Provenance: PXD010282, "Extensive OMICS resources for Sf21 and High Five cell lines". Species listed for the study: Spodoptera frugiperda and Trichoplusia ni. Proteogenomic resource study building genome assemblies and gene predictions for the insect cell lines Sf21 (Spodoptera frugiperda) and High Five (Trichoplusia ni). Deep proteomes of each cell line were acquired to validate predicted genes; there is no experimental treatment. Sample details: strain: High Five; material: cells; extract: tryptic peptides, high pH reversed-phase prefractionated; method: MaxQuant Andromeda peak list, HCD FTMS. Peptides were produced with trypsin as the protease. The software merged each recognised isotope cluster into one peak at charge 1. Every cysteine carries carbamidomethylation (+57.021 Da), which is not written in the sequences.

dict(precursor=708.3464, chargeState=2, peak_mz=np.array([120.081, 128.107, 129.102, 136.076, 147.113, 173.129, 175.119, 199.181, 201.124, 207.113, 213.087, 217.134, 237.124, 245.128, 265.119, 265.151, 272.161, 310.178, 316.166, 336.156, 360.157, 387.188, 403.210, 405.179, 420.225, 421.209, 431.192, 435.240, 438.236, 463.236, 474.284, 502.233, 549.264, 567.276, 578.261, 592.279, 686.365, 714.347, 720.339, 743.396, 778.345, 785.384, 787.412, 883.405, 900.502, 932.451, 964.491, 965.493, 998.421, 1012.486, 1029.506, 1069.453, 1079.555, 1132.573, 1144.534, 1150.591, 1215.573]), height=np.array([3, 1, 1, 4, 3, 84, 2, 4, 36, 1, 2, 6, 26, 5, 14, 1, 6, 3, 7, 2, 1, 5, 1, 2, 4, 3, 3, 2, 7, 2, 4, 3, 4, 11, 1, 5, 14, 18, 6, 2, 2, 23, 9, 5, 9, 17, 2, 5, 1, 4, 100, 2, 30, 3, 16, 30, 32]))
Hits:
1) SIADPFAFEQYK (99%)
Modified residues: none; Calculated mass: 1414.6769 Da; Backbone bonds with an ion: 10 of 11; Neutral mass: 1414.678 Da
Peak annotations: 147.113 = y1 +K | 310.178 = y2 +Y | 438.236 = y3 +Q | 567.276 = y4 +E | 714.347 = y5 +F | 785.384 = y6 +A | 932.451 = y7 +F | 1029.506 = y8 +P | 1144.534 = y9 +D | 1215.573 = y10 +A | 201.124 = b2 +SI | 272.161 = b3 +A | 387.188 = b4 +D | 129.102 = y1-18 | 420.225 = y3-18 | 421.209 = y3-17 | 549.264 = y4-18 | 1012.486 = y8-17 | 173.129 = a2 | 213.087 = int DP | 217.134 = int PF-28 | 245.128 = int PF | 316.166 = int PFA | 360.157 = int DPF | 405.179 = int FEQ | 431.192 = int ADPF | 463.236 = int PFAF | 592.279 = int PFAFE | 720.339 = int PFAFEQ | 120.081 = immonium F | 136.076 = immonium Y